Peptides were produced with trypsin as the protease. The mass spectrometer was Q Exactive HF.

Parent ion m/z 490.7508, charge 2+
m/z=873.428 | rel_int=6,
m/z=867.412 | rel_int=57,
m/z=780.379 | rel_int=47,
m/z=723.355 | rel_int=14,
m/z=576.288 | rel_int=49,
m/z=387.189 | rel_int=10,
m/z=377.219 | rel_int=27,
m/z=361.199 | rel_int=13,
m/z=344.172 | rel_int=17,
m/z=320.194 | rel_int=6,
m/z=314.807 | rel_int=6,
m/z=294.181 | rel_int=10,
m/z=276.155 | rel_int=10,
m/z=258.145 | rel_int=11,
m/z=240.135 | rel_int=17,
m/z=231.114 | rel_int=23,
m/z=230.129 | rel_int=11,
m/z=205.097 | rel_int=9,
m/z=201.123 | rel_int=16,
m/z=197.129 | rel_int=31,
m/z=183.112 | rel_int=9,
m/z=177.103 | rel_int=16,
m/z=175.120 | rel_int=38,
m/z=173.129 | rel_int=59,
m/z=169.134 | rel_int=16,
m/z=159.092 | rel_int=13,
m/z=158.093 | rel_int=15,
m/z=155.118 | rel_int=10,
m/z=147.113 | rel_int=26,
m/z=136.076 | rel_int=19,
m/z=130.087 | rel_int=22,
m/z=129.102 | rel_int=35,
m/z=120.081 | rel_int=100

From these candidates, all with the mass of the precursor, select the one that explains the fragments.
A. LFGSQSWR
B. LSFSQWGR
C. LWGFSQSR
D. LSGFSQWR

D

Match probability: 99%
Peak identities: immonium F (120.081); a2 (173.129); y7 (867.412); y4 (576.288); y6 (780.379); y1 (175.120); b3-18 (240.135); y2-17 (344.172); b2 (201.123); internal GF-28 (177.103); y1-17 (158.093); y5 (723.355); y2 (361.199); immonium W (159.092); b3 (258.145); b2-18 (183.112); internal GF (205.097)